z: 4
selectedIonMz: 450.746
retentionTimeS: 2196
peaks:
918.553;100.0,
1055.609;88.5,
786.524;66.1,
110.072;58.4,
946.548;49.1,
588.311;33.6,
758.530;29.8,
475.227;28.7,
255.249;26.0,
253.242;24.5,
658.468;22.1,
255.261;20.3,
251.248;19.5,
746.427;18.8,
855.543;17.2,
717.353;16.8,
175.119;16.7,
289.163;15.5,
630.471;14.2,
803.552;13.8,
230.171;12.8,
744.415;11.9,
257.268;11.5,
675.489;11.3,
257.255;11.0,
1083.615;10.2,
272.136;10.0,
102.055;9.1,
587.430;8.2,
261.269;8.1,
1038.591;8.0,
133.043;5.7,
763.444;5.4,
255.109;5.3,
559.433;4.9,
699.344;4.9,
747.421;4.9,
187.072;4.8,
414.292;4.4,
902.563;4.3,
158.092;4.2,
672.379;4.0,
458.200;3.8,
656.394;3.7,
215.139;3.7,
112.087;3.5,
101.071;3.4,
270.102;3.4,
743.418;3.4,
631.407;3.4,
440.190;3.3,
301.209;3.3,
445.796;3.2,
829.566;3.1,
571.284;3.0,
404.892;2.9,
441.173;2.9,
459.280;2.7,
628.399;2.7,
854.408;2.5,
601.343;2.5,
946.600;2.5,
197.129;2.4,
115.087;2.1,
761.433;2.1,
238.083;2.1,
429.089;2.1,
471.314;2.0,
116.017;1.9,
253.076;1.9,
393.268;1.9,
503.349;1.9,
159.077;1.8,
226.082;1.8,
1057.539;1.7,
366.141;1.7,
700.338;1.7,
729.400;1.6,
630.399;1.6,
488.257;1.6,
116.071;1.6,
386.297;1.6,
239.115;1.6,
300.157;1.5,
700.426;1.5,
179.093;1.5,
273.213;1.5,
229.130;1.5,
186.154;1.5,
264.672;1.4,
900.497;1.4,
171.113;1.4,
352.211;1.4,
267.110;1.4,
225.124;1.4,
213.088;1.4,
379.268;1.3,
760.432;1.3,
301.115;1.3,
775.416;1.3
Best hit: [TMT6plex]-K[TMT6plex]AQC[Carbamidomethyl]HELGENR [very strong, 99%]
Mods: a TMT 6/10/11-plex tag on the N-terminus, a TMT 6/10/11-plex tag on K1 and carbamidomethylation on C4
Chemical formula: C69[13C]8H128N22[15N]2O23S
Theoretical neutral mass: 1798.9514 Da
Bond coverage: 9 of 10
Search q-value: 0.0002
Identified fragments:
101.07,imm Q
102.06,imm E
110.07,imm H
112.09,imm R-NH3
133.04,imm C(cam)
158.09,y1-NH3
159.08,internal-GE-CO
171.11,internal-LG
175.12,y1
187.07,internal-GE
230.17,cleaved tag
239.12,internal-HE-CO
267.11,internal-HE
272.14,y2-NH3
289.16,y2
300.16,internal-ELG
301.12,internal-GEN
404.89,b6(3+)
458.20,y4-NH3
475.23,y4
559.43,a1
571.28,y5-NH3
587.43,b1
588.31,y5
630.47,a2
658.47,b2
699.34,y6-H2O
717.35,y6
758.53,a3
786.52,b3
854.41,y7
946.55,b4
1083.62,b5

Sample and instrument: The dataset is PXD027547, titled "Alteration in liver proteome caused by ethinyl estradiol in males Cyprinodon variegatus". Biological source: Cyprinodon variegatus. Experimental condition: run type: fraction series; material: liver; sex: male; TMT mix: 5 ethinyl estradiol 100 ng/L pools and 5 solvent control (DMSO) pools; time: 7 days exposure. The proteins underwent trypsin digestion. Recorded on LTQ Orbitrap Elite.